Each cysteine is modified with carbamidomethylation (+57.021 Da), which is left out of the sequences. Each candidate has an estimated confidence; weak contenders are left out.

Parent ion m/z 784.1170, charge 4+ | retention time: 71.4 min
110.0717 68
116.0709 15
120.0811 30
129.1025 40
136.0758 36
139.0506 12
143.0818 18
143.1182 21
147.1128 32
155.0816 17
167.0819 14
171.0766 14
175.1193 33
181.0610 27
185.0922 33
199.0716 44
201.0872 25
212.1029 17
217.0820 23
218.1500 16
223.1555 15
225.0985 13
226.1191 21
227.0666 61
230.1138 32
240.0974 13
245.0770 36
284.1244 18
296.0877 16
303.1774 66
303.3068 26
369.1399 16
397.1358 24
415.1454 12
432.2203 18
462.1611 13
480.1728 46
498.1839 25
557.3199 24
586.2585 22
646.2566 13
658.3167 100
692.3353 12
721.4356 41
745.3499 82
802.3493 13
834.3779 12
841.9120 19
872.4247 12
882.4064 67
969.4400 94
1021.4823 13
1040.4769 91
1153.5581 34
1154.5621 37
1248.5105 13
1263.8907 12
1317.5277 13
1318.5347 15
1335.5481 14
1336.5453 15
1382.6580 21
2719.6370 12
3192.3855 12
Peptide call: EDSTTFANREDSVVAETQLASHSPEEQR
Estimated confidence: good
Modifications: none | Calculated mass: 3132.4232 Da | Matched intensity: 58% | Bonds covered: 11 of 27 | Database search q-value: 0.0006 | From protein: LIM domain only 7 (Lmo7, A0AAQ4VMW3) | Protein positions: 791-818 | Taxon: Mus musculus | Observed mass: 3132.439 Da | Residues whose order the peaks leave open: E1-D2, S3-E16, T17-Q18, P24-E25
Identified fragments:
- y1+ +R, 175.1193
- y2+ +Q, 303.1774
- y3+ +E, 432.2203
- y5+ +PE, 658.3167
- y6+ +S, 745.3499
- y7+ +H, 882.4064
- y8+ +S, 969.4400
- y9+ +A, 1040.4769
- y10+ +L, 1153.5581
- y12+ +TQ, 1382.6580
- b2+ +ED, 245.0770
- b2-H2O+, 227.0666
- b4-H2O+, 415.1454
- b11-H2O+, 1248.5105
- b12-H2O+, 1335.5481
- a2+, 217.0820
- int(SP-H2O), 167.0819
- int(SP), 185.0922
- int(AE), 201.0872
- int(TQ-H2O), 212.1029
- int(SH), 225.0985
- int(TQ), 230.1138
- imm(H), 110.0717
- imm(F), 120.0811
- y10+ iso1, 1154.5621
- b12-H2O+ iso1, 1336.5453

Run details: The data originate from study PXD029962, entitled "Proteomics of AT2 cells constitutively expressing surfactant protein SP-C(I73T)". The sample was taken from Mus musculus. Sample details: strain: C57BL/6J; material: isolated lung alveolar type 2 cells; genotype: wild type (WT/CreERT). The sample was digested using trypsin. Instrument = Q Exactive HF; fragmentation = HCD.